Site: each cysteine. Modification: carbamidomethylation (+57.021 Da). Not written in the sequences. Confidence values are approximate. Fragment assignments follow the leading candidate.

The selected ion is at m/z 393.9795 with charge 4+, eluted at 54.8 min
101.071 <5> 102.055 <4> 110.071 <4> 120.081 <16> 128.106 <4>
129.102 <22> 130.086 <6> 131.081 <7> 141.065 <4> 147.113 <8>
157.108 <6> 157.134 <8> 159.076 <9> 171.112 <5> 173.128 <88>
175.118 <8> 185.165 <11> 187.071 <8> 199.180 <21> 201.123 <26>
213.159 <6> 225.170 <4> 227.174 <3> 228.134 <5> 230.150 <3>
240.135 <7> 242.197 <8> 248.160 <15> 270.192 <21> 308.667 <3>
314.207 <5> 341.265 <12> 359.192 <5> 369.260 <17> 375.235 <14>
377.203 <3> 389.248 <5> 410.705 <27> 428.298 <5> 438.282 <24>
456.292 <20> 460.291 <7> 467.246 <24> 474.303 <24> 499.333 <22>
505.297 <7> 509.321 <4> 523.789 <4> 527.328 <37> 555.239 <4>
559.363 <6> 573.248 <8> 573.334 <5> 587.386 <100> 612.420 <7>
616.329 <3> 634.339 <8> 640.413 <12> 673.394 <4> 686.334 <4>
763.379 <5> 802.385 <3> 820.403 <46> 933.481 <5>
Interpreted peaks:
mz,ion
147.113,y1 +K
248.160,y2 +T
377.203,y3 +E
505.297,y4 +K
634.339,y5 +E
763.379,y6 +E
820.403,y7 +G
410.705,y7(2+)
933.481,y8 +I
467.246,y8(2+)
523.789,y9(2+) +L
270.192,b2 +RL
369.260,b3 +V
456.292,b4 +S
527.328,b5 +A
640.413,b6 +L
129.102,y1-H2O
130.086,y1-NH3
230.150,y2-H2O
359.192,y3-H2O
616.329,y5-H2O
308.667,y5-H2O(2+)
802.385,y7-H2O
438.282,b4-H2O
509.321,b5-H2O
242.197,a2
341.265,a3
428.298,a4
499.333,a5
612.420,a6
102.055,immonium E
Rank 1: RLVSALIGEEKETK - 99%
Modified residues: none; Formula: C68H121N19O23; Source protein: A-kinase anchor protein 4 (AKAP4, Q5JQC9); Taxon: Homo sapiens; Neutral mass: 1571.889 Da

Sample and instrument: Organism: Homo sapiens. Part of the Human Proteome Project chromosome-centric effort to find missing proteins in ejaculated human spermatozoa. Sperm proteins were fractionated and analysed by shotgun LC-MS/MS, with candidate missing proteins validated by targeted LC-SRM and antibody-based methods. Sample conditions: material: ejaculated spermatozoa. Enzymatic digestion was performed using trypsin. Fragmented by HCD.